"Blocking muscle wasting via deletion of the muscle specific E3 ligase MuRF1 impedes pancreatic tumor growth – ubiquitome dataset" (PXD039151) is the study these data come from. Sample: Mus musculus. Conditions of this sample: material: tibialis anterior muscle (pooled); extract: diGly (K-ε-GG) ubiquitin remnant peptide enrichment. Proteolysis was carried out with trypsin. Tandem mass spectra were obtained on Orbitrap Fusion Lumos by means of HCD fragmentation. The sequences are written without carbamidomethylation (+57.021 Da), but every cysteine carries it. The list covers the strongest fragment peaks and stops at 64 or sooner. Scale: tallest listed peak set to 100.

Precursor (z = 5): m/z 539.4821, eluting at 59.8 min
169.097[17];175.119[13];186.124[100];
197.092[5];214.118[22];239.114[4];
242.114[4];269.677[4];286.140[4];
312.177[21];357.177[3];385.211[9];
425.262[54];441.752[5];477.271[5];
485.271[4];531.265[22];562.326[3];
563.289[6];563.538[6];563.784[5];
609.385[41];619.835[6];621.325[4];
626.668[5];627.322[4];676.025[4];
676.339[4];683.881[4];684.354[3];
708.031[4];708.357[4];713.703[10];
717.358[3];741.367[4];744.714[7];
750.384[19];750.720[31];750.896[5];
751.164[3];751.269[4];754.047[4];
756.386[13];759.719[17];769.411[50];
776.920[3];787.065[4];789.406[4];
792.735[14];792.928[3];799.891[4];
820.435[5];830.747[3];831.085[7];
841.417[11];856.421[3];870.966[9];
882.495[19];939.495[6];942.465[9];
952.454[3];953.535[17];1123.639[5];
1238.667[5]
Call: NVNVQNFHTSWKDGLALCALIHR [very strong, 99%]
Elemental formula: C119H185N37O33S
Precursor mass error: +3.1 ppm
Explained intensity: 64%
Backbone bonds with an ion: 19 of 22
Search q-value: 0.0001
Species: Mus musculus
Precursor neutral mass: 2692.374 Da
Order taken from the database: N1-V2, N6-F7, G14-L15
Fragment ions: {"a2": 186.124, "y3": 425.262, "y6": 769.411, "y5": 609.385, "b2": 214.118, "y2": 312.177, "y7": 882.495, "y8": 953.535, "y1": 175.119, "y19+++": 756.386, "y18+++": 713.703, "y15++": 870.966, "y6++": 385.211, "y11++": 619.835, "y16++": 939.495, "y16+++": 626.668, "y14++": 820.435, "y7++": 441.752, "y10": 1123.639, "b2-NH3": 197.092, "y8++": 477.271, "y11": 1238.667, "y12++": 683.881, "int. HT": 239.114, "y20+++": 789.406, "int. DGL": 286.140, "y4++": 269.677, "int. DGLA": 357.177, "y13++": 776.920, "y10++": 562.326}